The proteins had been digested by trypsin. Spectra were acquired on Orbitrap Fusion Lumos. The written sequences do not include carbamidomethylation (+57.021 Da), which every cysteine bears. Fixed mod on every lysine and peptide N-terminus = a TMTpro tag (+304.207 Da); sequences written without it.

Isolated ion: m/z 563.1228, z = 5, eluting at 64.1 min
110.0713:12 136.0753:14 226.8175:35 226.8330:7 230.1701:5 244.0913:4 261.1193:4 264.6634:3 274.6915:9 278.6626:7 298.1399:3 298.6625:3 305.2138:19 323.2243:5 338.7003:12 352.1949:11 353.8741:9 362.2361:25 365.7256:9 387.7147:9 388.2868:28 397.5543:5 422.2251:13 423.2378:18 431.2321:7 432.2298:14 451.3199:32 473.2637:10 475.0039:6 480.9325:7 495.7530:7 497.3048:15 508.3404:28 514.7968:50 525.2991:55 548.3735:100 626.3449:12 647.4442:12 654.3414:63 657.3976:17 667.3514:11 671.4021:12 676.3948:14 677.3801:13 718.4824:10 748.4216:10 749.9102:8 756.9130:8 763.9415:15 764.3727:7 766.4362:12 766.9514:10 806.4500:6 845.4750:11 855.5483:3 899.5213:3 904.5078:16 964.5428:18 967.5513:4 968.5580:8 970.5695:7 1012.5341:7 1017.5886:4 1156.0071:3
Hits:
#1 GYEPAEKDPITFHAVPK - 99%
Formula: C112[13C]21H206N24[15N]6O35 | Explained intensity: 48% | Bond coverage: 9 of 16 | Measured neutral mass: 2810.578 Da
Annotation: 451.3199: y1; 548.3735: y2; 274.6915: y2++; 647.4442: y3; 718.4824: y4; 855.5483: y5; 657.3976: y9++; 362.2361: b1; 525.2991: b2; 654.3414: b3; 749.9102: b8++; 497.3048: a2; 626.3449: a3; 298.1399: internal-EPA; 677.3801: internal-EKD; 748.4216: internal-AEKD; 845.4750: internal-PAEKD; 110.0713: imm. H; 136.0753: imm. Y; 305.2138: cleaved tag